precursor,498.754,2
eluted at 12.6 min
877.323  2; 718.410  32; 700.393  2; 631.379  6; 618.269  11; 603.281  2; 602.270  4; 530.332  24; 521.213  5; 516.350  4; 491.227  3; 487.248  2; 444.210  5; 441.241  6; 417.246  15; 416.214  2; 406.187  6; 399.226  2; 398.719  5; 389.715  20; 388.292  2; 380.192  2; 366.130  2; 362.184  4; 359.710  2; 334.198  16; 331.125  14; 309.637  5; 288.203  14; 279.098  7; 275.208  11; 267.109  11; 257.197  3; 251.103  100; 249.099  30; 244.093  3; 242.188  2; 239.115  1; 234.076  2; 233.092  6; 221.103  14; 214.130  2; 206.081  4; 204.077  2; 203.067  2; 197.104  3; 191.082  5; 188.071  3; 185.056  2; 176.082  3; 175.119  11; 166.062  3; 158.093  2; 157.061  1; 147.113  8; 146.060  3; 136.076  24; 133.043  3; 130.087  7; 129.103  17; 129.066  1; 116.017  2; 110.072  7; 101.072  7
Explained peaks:
mz,ion
147.113,y1 +K
275.208,y2 +K
388.292,y3 +I
516.350,y4 +Q
631.379,y5 +D
718.410,y6 +S
359.710,y6++
441.241,y7++ +Y
279.098,b2 +DY
366.130,b3 +S
129.103,y1-H2O
130.087,y1-NH3
257.197,y2-H2O
700.393,y6-H2O
251.103,a2
185.056,int(SD-H2O)
203.067,int(SD)
242.188,int(IK)
244.093,int(DQ)
331.125,int(SDQ)
444.210,int(SDQI)
101.072,immonium Q
136.076,immonium Y
Peptide: DYSDQIKK
Certainty: secure
Modified residues: none | Chemical formula: C43H69N11O16 | Intensity explained: 51% | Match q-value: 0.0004

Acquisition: The biological material was derived from Salmo salar. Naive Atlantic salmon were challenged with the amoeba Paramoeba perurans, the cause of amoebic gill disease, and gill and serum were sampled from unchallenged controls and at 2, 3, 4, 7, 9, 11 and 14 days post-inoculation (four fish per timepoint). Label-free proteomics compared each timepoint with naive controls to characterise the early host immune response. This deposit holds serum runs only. Cleaved with trypsin. Spectra were acquired by HCD fragmentation; the instrument was Q Exactive.